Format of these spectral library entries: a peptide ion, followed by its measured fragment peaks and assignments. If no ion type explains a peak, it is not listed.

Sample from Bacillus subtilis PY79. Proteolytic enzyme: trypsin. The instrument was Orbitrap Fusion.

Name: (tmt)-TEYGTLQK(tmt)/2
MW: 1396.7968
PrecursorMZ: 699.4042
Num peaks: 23
230.171 100 whole tag
303.224 12 a1
331.219 18 b1
376.277 41 y1
432.267 17 a2
460.262 42 b2
487.309 7 y2-NH3
504.336 25 y2
595.331 10 a3
617.420 18 y3
623.326 17 b3
680.347 19 b4
718.469 9 y4
753.400 17 a5
763.386 10 b5-H2O
775.490 22 y5
781.396 35 b5
866.485 11 a6
876.470 6 b6-H2O
894.481 18 b6
938.554 23 y6
1022.540 16 b7
1067.596 15 y7
Conf.: 0.99

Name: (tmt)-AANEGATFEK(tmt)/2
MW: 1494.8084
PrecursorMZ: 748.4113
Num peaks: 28
230.171 100 whole tag
273.213 20 a1
301.208 36 b1
344.251 10 a2
372.246 20 b2
376.277 36 y1
458.295 7 a3
486.289 20 b3
505.320 14 y2
587.338 16 a4
615.332 21 b4
652.389 18 y3
672.354 22 b5
715.397 14 a6
743.391 21 b6
753.437 18 y4
816.446 5 a7
824.474 6 y5
826.430 6 b7-H2O
844.439 18 b7
881.497 22 y6
963.514 6 a8
973.497 6 b8-H2O
991.508 7 b8
1010.539 10 y7
1120.552 14 b9
1124.581 9 y8
1195.618 13 y9
Conf.: 0.99